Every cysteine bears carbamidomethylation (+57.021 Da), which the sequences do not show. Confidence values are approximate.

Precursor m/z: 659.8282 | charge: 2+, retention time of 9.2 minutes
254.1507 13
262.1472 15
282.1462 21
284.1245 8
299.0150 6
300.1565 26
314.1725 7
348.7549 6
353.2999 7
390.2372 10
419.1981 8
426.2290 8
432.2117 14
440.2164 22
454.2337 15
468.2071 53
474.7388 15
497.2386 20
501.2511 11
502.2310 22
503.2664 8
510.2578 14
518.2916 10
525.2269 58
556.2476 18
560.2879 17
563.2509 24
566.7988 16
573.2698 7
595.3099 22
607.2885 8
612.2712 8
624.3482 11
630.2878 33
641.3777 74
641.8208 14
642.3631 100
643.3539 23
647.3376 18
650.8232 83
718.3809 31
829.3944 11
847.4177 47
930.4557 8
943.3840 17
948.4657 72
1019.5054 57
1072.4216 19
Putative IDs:
#1 EGLATEAEQKDK (99%)
Formula: C54H91N15O23
Theoretical neutral mass: 1317.6412 Da
Precursor error: +0.5 ppm
Intensity explained: 42%
Bond coverage: 9 of 11
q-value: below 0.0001
Protein's organism: Myxococcus xanthus
Measured neutral mass: 1317.642 Da
Assigned peaks:
  282.1462 b3-H2O
  300.1565 b3
  390.2372 y3
  454.2337 b5-H2O
  474.7388 y8 2+
  501.2511 y9-H2O 2+
  510.2578 y9 2+
  518.2916 y4
  566.7988 y10 2+
  595.3099 y11 2+
  647.3376 y5
  650.8232 precursor-H2O 2+
  718.3809 y6
  847.4177 y7
  930.4557 y8-H2O
  948.4657 y8
  1019.5054 y9

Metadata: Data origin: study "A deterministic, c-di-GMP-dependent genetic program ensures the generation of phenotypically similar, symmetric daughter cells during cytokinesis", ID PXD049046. Sampled organism(s): Myxococcus xanthus. Sample conditions: material: cells; treatment: biotin 100 µM and cephalexin 35 µg/ml; time: 4 h; medium: 1% CTT liquid medium; extract: streptavidin enrichment of biotinylated proteins, on-bead tryptic digest. The sample was digested using trypsin. Setup: Orbitrap Exploris 480, HCD.